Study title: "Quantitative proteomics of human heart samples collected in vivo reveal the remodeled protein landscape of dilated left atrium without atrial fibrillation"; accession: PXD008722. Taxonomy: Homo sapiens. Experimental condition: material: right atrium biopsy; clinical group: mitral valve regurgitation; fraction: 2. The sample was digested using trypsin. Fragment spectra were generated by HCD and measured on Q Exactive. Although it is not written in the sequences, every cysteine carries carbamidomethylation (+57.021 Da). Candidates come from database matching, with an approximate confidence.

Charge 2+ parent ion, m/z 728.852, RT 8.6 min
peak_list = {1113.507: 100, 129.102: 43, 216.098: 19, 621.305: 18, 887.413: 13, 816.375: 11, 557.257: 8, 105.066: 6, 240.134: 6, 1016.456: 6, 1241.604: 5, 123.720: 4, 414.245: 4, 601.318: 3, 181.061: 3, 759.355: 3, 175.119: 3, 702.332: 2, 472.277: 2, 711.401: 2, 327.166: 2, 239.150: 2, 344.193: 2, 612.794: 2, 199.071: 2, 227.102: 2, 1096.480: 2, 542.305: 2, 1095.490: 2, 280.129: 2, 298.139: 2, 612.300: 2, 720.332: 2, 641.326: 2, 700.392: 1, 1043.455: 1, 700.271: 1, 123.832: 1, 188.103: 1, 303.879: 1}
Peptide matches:
- SQKPEAGGCGAPAAR [99%]
Modifications: only the fixed ones; Monoisotopic mass: 1455.6889 Da; Explained intensity: 76%; Backbone bonds with an ion: 10 of 14; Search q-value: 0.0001; Protein: TBC1 domain family member 4 (TBC1D4, O60343); Residues: 66-80; Measured neutral mass: 1455.689 Da; Order taken from the database: S1-Q2, G10-A11, P12-A14
Peak assignments: 1113.507 = y12, 216.098 = b2, 621.305 = y13++, 887.413 = y10, 816.375 = y9, 557.257 = y12++, 240.134 = internal APA, 1016.456 = y11, 1241.604 = y13, 414.245 = y4, 759.355 = y8, 175.119 = y1, 702.332 = y7, 327.166 = b3-NH3, 344.193 = b3, 612.794 = y13-NH3++, 199.071 = b2-NH3, 227.102 = internal PE, 1096.480 = y12-NH3, 542.305 = y6, 1095.490 = y12-H2O, 280.129 = internal PEA-H2O, 298.139 = internal PEA, 612.300 = y13-H2O++, 720.332 = precursor-NH3++, 641.326 = b6, 1043.455 = b11, 188.103 = a2